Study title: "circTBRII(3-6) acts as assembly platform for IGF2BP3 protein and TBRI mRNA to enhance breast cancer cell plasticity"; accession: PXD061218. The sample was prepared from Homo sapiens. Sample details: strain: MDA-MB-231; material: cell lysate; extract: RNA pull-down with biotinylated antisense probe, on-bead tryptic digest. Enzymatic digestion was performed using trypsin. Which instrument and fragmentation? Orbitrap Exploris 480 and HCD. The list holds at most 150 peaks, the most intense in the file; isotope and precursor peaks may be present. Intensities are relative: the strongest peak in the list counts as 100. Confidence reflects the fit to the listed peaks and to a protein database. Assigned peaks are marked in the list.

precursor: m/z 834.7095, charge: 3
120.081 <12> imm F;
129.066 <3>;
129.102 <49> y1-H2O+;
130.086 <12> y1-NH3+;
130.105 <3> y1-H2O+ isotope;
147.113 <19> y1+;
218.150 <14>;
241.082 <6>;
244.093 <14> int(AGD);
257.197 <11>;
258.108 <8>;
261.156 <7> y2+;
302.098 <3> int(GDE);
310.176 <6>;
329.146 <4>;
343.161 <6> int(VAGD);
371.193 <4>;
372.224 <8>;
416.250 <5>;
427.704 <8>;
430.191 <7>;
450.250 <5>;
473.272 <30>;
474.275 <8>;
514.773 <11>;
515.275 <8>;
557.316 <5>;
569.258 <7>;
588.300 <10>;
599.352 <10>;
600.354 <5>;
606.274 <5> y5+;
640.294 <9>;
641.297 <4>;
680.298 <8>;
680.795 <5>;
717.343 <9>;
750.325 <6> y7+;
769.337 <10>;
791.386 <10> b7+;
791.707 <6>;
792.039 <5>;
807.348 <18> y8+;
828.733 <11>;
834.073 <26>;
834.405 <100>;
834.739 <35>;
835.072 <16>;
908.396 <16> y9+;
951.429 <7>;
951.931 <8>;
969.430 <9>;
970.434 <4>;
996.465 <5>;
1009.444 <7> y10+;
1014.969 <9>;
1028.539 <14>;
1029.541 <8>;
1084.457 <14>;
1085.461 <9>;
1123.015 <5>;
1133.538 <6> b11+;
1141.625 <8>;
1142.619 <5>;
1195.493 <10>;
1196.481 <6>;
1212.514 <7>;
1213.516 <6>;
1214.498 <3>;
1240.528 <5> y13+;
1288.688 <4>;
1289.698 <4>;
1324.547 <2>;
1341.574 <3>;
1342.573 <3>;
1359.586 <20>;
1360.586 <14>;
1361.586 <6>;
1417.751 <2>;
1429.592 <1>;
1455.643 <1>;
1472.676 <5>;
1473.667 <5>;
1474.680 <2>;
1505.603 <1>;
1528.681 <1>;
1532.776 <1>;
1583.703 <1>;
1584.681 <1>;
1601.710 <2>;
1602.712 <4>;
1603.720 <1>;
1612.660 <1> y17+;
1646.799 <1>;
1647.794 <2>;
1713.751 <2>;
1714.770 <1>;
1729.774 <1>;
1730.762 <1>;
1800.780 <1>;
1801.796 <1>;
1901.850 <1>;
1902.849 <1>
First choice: EKADFTVVAGDEGSSTTGGSSEENK
Chance of being right: 90%
Modifications: none
Calculated monoisotopic mass: 2501.1041 Da
Neutral mass: 2501.107 Da